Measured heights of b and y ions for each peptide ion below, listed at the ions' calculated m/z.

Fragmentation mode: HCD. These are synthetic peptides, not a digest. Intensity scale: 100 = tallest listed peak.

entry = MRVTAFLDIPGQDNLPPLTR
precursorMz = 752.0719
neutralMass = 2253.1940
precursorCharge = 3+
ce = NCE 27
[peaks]
175.119 | 2 y1
276.167 | 4 y2
292.182 | 18 y5(2+)
410.231 | 2 b7(2+)
467.744 | 8 b8(2+)
486.303 | 7 y4
524.286 | 2 b9(2+)
527.288 | 2 y9(2+)
559.302 | 3 b5
572.813 | 1 b10(2+)
583.356 | 64 y5
604.325 | 100 y11(2+)
660.867 | 5 y12(2+)
696.440 | 6 y6
706.370 | 8 b6
779.888 | 5 b14(2+)
810.483 | 9 y7
819.455 | 5 b7
836.430 | 10 b15(2+)
925.510 | 10 y8
934.482 | 59 b8
1047.566 | 64 b9
1053.569 | 2 y9
1110.590 | 7 y10
1201.640 | 2 b11
1207.643 | 31 y11
1671.852 | 3 b15
END

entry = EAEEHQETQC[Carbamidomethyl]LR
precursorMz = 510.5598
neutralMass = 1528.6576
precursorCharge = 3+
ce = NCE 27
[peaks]
175.119 | 14 y1
201.087 | 10 b2
224.620 | 5 y3(2+)
288.203 | 17 y2
288.650 | 6 y4(2+)
330.130 | 3 b3
339.174 | 9 y5(2+)
448.234 | 100 y3
536.254 | 25 y8(2+)
576.292 | 92 y4
600.775 | 20 y9(2+)
621.738 | 2 b10(2+)
665.296 | 36 y10(2+)
677.340 | 35 y5
700.815 | 17 y11(2+)
806.383 | 8 y6
853.332 | 1 b7
934.441 | 7 y7
END

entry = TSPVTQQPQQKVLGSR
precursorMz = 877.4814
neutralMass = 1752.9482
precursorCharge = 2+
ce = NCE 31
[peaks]
175.119 | 4 y1
189.087 | 2 b2
286.140 | 1 b3
319.172 | 12 y3
385.208 | 7 b4
432.257 | 13 y4
486.256 | 2 b5
506.799 | 5 y9(2+)
531.325 | 8 y5
614.314 | 6 b6
634.857 | 2 y11(2+)
659.420 | 6 y6
685.381 | 27 y12(2+)
742.373 | 6 b7
783.442 | 91 y14(2+)
787.478 | 4 y7
826.958 | 7 y15(2+)
915.537 | 2 y8
1012.590 | 100 y9
1140.648 | 29 y10
1268.707 | 15 y11
1369.755 | 18 y12
1468.823 | 2 y13
END

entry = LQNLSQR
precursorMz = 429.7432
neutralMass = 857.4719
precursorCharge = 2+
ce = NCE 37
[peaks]
175.119 | 37 y1
242.150 | 19 b2
303.178 | 12 y2
356.193 | 4 b3
390.210 | 39 y3
503.294 | 24 y4
617.337 | 100 y5
745.395 | 16 y6
END

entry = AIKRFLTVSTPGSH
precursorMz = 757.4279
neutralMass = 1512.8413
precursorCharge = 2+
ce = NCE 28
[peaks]
156.077 | 56 y1
243.109 | 17 y2
397.183 | 100 y4
498.231 | 11 y5
585.263 | 11 y6
729.477 | 6 b6
929.593 | 17 b8
1016.625 | 6 b9
1117.673 | 44 b10
1271.747 | 6 b12
1358.779 | 22 b13
END

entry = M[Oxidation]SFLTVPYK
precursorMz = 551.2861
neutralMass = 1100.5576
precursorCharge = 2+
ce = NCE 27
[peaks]
147.113 | 10 y1
235.075 | 46 b2
310.176 | 7 y2
360.718 | 2 y6(2+)
382.143 | 31 b3
407.229 | 100 y3
434.252 | 2 y7(2+)
495.227 | 5 b4
506.297 | 17 y4
596.275 | 3 b5
607.345 | 48 y5
695.343 | 4 b6
720.429 | 57 y6
867.497 | 53 y7
954.529 | 22 y8
END

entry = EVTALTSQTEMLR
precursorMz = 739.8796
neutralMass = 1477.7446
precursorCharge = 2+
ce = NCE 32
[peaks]
175.119 | 15 y1
229.118 | 11 b2
330.166 | 10 b3
401.203 | 8 b4
419.243 | 4 y3
548.286 | 5 y4
649.334 | 12 y5
777.392 | 8 y6
864.424 | 46 y7
965.472 | 100 y8
1060.516 | 5 b10
1078.556 | 47 y9
1149.593 | 24 y10
1250.641 | 23 y11
END

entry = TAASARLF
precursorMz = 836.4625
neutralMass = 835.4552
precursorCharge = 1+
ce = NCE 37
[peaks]
166.086 | 20 y1
173.092 | 75 b2
244.129 | 66 b3
279.170 | 24 y2
331.161 | 28 b4
435.271 | 23 y3
506.309 | 18 y4
558.299 | 100 b6
END

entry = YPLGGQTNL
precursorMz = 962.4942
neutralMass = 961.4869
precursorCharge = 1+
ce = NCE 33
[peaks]
246.145 | 16 y2
261.123 | 100 b2
347.193 | 22 y3
374.207 | 35 b3
431.229 | 47 b4
475.251 | 6 y4
488.250 | 21 b5
589.294 | 9 y6
616.309 | 61 b6
702.378 | 6 y7
717.357 | 23 b7
799.431 | 71 y8
831.400 | 26 b8
END